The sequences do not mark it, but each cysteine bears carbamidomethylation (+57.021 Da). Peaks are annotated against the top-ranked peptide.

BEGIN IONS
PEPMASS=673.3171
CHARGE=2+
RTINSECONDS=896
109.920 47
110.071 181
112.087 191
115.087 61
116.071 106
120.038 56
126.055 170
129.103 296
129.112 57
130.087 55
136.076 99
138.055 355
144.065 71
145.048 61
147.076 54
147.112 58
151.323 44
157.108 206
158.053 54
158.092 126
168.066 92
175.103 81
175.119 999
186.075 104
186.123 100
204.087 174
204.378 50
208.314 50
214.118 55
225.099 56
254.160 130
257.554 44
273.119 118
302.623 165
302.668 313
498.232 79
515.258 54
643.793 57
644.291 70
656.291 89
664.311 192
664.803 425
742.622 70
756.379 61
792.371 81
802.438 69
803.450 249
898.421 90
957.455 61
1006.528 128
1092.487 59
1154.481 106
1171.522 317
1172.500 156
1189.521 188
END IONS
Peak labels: 175.119 = y1 +R, 792.371 = y7, 1092.487 = y10 +GNE, 1189.521 = y11 +P, 254.160 = b2 +RP, 898.421 = b8, 1171.522 = b11 +SAD, 157.108 = y1-H2O, 158.092 = y1-NH3, 273.119 = y2-NH3, 644.291 = y6-NH3, 1172.500 = y11-NH3, 1154.481 = b11-NH3, 129.112 = a1, 664.311 = precursor-H2O++, 664.803 = precursor-NH3++, 186.123 = internal VN-CO, 214.118 = internal VN, 112.087 = imm. R-NH3
Leading candidate: RPGNEMVNSADR, probable, 90%
Calculated monoisotopic mass: 1344.6204 Da; Explained intensity: 49%; Backbone bonds with an ion: 5 of 11; Species: Echinococcus multilocularis; Measured neutral mass: 1344.620 Da

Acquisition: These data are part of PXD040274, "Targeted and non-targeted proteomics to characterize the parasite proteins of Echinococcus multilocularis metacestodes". Organism of origin: Echinococcus multilocularis. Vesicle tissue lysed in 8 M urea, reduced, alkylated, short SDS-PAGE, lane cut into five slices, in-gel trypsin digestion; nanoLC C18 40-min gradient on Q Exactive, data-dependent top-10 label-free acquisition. The sample: material: metacestode vesicle tissue; method: nanoLC C18, Q Exactive, data-dependent label-free. Digested with trypsin. Tandem mass spectra were obtained by HCD.